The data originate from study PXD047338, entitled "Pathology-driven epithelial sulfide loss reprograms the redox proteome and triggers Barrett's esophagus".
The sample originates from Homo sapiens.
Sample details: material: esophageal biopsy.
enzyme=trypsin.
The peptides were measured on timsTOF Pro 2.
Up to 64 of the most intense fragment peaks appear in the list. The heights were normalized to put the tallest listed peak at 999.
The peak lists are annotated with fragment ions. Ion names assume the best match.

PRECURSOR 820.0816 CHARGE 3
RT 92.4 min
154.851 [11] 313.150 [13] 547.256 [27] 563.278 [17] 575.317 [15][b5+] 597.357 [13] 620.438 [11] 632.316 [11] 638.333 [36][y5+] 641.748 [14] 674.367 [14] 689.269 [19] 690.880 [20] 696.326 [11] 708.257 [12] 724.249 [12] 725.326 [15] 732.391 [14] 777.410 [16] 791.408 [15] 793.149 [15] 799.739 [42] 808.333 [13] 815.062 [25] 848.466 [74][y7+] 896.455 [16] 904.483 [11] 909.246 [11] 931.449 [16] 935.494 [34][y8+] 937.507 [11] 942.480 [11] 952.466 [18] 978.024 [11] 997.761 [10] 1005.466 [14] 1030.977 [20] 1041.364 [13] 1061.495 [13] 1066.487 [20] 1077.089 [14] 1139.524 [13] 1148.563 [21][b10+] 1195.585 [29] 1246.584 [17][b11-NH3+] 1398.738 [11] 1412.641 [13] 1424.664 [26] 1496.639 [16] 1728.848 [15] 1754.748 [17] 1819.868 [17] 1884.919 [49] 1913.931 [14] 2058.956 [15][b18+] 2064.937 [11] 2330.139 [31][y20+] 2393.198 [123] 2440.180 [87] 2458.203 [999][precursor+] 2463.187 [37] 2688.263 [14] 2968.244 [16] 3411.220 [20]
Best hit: KGLEFPM[Oxidation]TDLDM[Oxidation]LSPIHTPQR
Estimated confidence: 0.90
Theoretical neutral mass: 2457.2032 Da
Error: +8.0 ppm
Intensity explained: 53%
Bonds covered: 7 of 20
Protein: Target of Myb1 membrane trafficking protein (TOM1, O60784)
Organism: Homo sapiens
Precursor neutral mass: 2457.223 Da